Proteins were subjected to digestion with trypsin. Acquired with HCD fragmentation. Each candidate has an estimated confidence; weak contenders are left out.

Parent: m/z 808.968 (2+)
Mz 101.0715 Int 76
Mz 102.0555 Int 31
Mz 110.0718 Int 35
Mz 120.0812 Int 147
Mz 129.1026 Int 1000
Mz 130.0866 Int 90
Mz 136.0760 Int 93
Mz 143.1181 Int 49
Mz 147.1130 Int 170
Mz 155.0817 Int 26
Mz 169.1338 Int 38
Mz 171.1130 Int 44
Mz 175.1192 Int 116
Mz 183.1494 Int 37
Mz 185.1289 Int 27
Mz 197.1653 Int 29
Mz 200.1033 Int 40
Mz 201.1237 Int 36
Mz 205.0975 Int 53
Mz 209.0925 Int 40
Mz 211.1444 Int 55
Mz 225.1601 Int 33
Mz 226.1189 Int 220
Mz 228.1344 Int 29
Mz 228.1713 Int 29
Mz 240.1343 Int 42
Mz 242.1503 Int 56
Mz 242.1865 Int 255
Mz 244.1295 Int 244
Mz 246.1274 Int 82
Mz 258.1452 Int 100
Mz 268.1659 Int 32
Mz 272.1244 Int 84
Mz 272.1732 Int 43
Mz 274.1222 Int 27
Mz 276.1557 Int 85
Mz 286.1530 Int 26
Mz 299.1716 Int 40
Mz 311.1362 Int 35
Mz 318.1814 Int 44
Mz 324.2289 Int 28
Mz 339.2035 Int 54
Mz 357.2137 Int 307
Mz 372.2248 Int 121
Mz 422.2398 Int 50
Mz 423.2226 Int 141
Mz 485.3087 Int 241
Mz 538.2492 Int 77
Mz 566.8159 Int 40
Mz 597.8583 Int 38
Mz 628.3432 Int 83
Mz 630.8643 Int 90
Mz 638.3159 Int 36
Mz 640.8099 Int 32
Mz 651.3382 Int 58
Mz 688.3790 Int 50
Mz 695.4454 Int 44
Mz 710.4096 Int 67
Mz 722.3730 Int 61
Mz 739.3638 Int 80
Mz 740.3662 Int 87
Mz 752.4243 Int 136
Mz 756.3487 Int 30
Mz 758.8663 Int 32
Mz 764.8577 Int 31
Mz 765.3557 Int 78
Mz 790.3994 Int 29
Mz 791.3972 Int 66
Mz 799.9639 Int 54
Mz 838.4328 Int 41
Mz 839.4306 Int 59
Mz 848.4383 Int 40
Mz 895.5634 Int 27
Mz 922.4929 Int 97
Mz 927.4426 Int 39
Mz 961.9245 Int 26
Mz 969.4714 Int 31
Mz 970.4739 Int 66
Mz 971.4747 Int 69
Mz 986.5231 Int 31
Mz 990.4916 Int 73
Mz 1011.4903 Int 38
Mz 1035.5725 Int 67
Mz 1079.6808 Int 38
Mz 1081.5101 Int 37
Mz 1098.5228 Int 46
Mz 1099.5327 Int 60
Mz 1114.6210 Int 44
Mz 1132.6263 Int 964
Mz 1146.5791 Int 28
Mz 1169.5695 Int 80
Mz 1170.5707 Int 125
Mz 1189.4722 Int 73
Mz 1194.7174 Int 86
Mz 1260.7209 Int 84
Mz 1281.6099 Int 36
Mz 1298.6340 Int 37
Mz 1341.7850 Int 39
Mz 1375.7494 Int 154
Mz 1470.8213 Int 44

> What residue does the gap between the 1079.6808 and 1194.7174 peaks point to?
The interval measures 115.0366 and matches aspartate (D), residue mass 115.0269.

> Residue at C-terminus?
Lysine (K)

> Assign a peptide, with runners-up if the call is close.
LKDKPLLSALDFEK
Confidence: 0.99

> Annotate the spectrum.
147.1130 -> y1 | 276.1557 -> y2 | 423.2226 -> y3 | 538.2492 -> y4 | 651.3382 -> y5 | 722.3730 -> y6 | 922.4929 -> y8 | 1035.5725 -> y9 | 1132.6263 -> y10 | 566.8159 -> y10^2+ | 1260.7209 -> y11 | 630.8643 -> y11^2+ | 1375.7494 -> y12 | 688.3790 -> y12^2+ | 752.4243 -> y13^2+ | 242.1865 -> b2 | 357.2137 -> b3 | 485.3087 -> b4 | 695.4454 -> b6 | 895.5634 -> b8 | 1079.6808 -> b10 | 1194.7174 -> b11 | 597.8583 -> b11^2+ | 1341.7850 -> b12 | 1470.8213 -> b13 | 129.1026 -> y1-H2O | 130.0866 -> y1-NH3 | 258.1452 -> y2-H2O | 791.3972 -> y7-H2O | 1114.6210 -> y10-H2O | 225.1601 -> b2-NH3 | 339.2035 -> b3-H2O | 799.9639 -> prec-H2O^2+ | 183.1494 -> internal PL-CO | 185.1289 -> internal AL | 201.1237 -> internal LS | 211.1444 -> internal PL | 244.1295 -> internal KD | 324.2289 -> internal PLL | 372.2248 -> internal KDK | 102.0555 -> Imm-E | 120.0812 -> Imm-F

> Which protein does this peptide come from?
tRNA endonuclease ANKZF1 (ANKZF1, Q9H8Y5), residues 104 to 117.

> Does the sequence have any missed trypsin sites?
Cleavage did not occur after K2; the total is 1.

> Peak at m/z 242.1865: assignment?
That's b2 at m/z 242.1865, in other words the first 2 residues (LK), charge 1+.

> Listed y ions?
y1, y2, y3, y4, y5, y6, y8, y9, y10, y11, y12 and y13.